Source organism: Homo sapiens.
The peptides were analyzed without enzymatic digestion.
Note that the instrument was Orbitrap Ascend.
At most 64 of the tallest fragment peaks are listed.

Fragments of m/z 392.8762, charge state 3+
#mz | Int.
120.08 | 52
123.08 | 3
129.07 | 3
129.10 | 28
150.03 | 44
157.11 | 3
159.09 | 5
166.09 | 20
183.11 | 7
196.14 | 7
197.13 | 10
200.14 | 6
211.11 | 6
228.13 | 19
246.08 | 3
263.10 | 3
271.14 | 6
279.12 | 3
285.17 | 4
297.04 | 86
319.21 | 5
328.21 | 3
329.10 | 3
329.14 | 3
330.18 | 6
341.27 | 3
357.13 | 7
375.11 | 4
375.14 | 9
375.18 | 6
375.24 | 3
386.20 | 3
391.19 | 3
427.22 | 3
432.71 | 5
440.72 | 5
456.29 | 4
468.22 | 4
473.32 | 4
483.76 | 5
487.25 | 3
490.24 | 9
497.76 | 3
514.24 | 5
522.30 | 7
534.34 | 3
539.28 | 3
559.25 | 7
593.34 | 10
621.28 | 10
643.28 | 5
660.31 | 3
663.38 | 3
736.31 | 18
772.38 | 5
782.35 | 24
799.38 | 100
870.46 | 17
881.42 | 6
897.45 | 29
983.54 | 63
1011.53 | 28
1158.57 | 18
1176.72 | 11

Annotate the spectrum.
y1 at 166.09, y4 at 534.34, y5 at 663.38, b2 at 285.17, b4 at 514.24, b5 at 643.28, b6 at 799.38, b8 at 1011.53, b6-NH3 at 782.35, b6-H2O++ at 391.19, b7-NH3 at 881.42, b7-H2O++ at 440.72, b8-NH3++ at 497.76, a8 at 983.54, immonium F at 120.08

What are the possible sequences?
{"RQDNERVLF": "99%"}

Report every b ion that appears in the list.
b2, b4, b5, b6 and b8.

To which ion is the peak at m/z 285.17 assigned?
The signal at m/z 285.17 is annotated b2: the first 2 residues (RQ), charge 1+.

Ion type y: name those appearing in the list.
y1, y4 and y5.